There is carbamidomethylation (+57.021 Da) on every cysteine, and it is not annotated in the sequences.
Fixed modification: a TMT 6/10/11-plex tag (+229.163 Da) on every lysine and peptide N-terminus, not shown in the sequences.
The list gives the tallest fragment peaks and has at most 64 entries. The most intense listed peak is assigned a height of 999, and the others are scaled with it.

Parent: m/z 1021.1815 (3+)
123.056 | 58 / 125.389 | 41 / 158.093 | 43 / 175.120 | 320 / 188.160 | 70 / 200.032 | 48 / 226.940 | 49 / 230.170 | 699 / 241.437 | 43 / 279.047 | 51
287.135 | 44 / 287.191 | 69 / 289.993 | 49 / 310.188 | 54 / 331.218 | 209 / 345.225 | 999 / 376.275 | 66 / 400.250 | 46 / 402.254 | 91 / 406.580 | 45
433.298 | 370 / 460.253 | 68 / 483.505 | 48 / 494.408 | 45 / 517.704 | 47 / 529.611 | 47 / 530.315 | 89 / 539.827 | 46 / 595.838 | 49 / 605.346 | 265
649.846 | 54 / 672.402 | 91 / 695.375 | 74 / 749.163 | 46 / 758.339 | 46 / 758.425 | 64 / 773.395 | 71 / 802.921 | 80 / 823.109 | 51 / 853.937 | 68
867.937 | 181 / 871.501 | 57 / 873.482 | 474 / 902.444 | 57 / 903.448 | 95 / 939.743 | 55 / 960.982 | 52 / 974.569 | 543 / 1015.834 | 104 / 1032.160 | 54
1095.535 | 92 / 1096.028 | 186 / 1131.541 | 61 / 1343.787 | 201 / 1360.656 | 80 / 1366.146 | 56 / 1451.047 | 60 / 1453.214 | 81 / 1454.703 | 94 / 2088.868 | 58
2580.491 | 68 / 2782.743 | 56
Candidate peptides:
1. TAQNEEEKTGGMAGGGPDALQTDGLR (probable)
Formula: C120[13C]8H211N35[15N]2O47S | Intensity explained: 46% | Protein: Synaptopodin-2 (Synpo2, Q91YE8) | Position in protein: 499-524 | Neutral mass: 3060.523 Da
Peak identities: y1-NH3 = 158.093, y1 = 175.120, tag ion = 230.170, b1 = 331.218, y3 = 345.225, b2 = 402.254, y4 = 460.253, b3 = 530.315, b5 = 773.395, b12²⁺ = 867.937, y8 = 873.482, b6 = 902.444, b13²⁺ = 903.448, y25²⁺ = 1366.146

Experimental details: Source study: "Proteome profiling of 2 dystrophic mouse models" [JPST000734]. The origin of the sample is Mus musculus. Experimental condition: strain: C57BL/6 background; material: tibialis anterior muscle; health: mixed: healthy and Duchenne muscular dystrophy models; time: 16 weeks of age; multiplexed genotypes: wild type, mdx, mdx52 (3 mice each); fraction: IEF fraction 26. Proteins were subjected to digestion with trypsin. Spectra were recorded on Q Exactive using HCD fragmentation.